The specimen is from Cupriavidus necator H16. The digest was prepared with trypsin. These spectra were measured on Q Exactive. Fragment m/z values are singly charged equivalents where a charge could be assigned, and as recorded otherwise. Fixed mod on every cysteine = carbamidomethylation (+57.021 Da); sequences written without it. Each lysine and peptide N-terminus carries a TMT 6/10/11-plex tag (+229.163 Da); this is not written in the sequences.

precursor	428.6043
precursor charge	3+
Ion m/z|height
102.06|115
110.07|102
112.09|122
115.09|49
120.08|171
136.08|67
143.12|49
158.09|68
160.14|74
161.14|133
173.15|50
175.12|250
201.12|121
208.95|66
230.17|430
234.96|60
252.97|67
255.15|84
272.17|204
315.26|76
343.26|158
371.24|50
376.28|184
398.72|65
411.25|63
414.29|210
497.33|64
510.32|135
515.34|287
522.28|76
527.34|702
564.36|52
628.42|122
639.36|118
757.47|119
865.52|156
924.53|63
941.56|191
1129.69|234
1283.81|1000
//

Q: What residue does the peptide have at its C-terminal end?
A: The residue is arginine (R).

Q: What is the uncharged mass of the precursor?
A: By the relation M = (m/z − 1.00728) × 3, M is 1282.791 Da.

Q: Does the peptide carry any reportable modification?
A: Yes, it carries deamidation on Q5.

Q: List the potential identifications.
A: IATLQ[Deamidated]VRPR
Assignment confidence: 99%

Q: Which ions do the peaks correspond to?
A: 175.12 = y1, 272.17 = y2, 527.34 = y4, 941.56 = y8, 343.26 = b1, 414.29 = b2, 515.34 = b3, 628.42 = b4, 757.47 = b5, 158.09 = y1-NH3, 255.15 = y2-NH3, 411.25 = y3-NH3, 510.32 = y4-NH3, 639.36 = y5-NH3, 924.53 = y8-NH3, 497.33 = b3-H2O, 315.26 = a1, 1283.81 = prec, 112.09 = immonium R-NH3, 230.17 = cleaved tag